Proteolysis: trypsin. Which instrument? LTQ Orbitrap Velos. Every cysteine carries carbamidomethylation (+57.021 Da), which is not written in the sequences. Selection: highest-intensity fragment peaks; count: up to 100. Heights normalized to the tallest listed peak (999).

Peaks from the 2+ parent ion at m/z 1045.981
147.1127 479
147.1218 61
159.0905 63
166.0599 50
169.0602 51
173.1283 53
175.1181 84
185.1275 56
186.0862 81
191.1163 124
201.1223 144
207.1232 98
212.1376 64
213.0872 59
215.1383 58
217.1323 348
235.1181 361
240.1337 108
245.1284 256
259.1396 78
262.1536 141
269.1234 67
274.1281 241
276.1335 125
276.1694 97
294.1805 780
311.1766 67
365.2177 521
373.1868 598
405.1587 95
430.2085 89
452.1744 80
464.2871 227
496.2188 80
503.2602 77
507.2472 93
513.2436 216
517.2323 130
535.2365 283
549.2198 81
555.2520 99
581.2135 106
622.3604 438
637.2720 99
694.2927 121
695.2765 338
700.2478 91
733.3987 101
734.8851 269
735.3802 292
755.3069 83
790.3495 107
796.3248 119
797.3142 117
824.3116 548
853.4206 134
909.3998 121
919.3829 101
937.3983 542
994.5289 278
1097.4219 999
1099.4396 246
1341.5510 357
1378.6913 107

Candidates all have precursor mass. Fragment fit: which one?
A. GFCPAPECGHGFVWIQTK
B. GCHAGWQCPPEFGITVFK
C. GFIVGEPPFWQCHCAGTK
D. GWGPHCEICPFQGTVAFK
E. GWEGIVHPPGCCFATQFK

Option D: GWGPHCEICPFQGTVAFK. Count the b and y ions that match: 1 for A, 3 for B, 1 for C, 13 for D and 2 for E.

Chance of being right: 99%
Ions assigned: {"147.1127": "y1", "159.0905": "W immonium", "173.1283": "internal-TV-28", "186.0862": "internal-QG", "201.1223": "internal-TV", "207.1232": "internal-PH-28", "217.1323": "internal-PF-28", "235.1181": "internal-PH", "245.1284": "internal-PF", "276.1335": "internal-FQ", "276.1694": "y2-18", "294.1805": "y2", "365.2177": "y3", "373.1868": "internal-PFQ", "405.1587": "internal-CPF", "430.2085": "internal-PFQG", "452.1744": "internal-GPHC", "464.2871": "y4", "507.2472": "a5", "517.2323": "b5-18", "535.2365": "b5", "549.2198": "b9^2", "622.3604": "y6", "637.2720": "internal-PHCEI", "695.2765": "b6", "733.3987": "y7-17", "755.3069": "b13-17^2", "796.3248": "a7", "824.3116": "b7", "909.3998": "a8", "919.3829": "b8-18", "937.3983": "b8", "994.5289": "y9", "1097.4219": "b9", "1341.5510": "b11", "1378.6913": "y12-18"}